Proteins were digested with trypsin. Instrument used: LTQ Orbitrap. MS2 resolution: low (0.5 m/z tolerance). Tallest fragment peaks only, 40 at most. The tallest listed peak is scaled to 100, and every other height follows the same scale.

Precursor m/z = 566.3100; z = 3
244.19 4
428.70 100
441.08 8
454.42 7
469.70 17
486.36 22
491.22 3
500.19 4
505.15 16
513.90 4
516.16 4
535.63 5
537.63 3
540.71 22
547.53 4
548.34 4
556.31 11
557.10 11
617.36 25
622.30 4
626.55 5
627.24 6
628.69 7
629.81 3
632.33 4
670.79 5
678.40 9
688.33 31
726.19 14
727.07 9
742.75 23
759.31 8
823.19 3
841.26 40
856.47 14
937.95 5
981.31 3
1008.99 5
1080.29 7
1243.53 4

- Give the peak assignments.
  244.19 is y2 | 617.36 is y5 | 688.33 is y6 | 759.31 is y7 | 856.47 is y8 | 428.70 is y8^2 | 486.36 is y9^2 | 535.63 is y10^2 | 628.69 is y12^2 | 678.40 is y13^2 | 742.75 is y14^2 | 441.08 is b4 | 627.24 is b6 | 726.19 is b7 | 841.26 is b8 | 469.70 is b9^2 | 505.15 is b10^2 | 1080.29 is b11 | 540.71 is b11^2 | 1243.53 is b12 | 622.30 is b12^2 | 670.79 is b13^2 | 727.07 is b7+i

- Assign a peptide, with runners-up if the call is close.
  VIEVGEVDPAAYPLPK
Conf.: 99%